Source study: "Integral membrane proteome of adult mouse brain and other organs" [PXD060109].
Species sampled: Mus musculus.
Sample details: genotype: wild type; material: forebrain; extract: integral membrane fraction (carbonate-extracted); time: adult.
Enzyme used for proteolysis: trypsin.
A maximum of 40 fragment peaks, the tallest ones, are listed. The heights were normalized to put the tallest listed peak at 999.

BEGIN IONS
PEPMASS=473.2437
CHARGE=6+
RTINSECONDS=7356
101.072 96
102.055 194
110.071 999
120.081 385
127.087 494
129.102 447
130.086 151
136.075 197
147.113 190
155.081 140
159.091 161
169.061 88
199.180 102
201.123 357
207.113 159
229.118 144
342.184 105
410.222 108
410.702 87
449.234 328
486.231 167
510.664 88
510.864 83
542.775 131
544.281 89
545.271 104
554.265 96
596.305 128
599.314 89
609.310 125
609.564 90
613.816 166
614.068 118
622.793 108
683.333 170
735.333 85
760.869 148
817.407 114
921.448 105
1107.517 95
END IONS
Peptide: VEGPPDKEVHLILYHWTHSFSSQK (0.90)
Mods: none | Elemental formula: C131H192N34O37 | Monoisotopic mass: 2833.4188 Da | Error: -0.1 ppm | Explained intensity: 75% | Bond coverage: 11 of 23 | Protein: Ganglioside-induced differentiation-associated protein 1 (Gdap1, O88741) | Organism: Mus musculus
Interpreted peaks: imm H = 110.071; int GP-CO = 127.087; y1-H2O = 129.102; imm F = 120.081; a2 = 201.123; y4 = 449.234; imm Y = 136.075; imm E = 102.055; y1 = 147.113; y6 = 683.333; imm W = 159.091; y1-NH3 = 130.086; y12 2+ = 760.869; b2 = 229.118; int GP = 155.081; y5 = 596.305; y13 2+ = 817.407; y10 2+ = 622.793; y8 = 921.448; y13 3+ = 545.271; imm Q = 101.072; y9 2+ = 554.265; y9 = 1107.517; y7 2+ = 410.702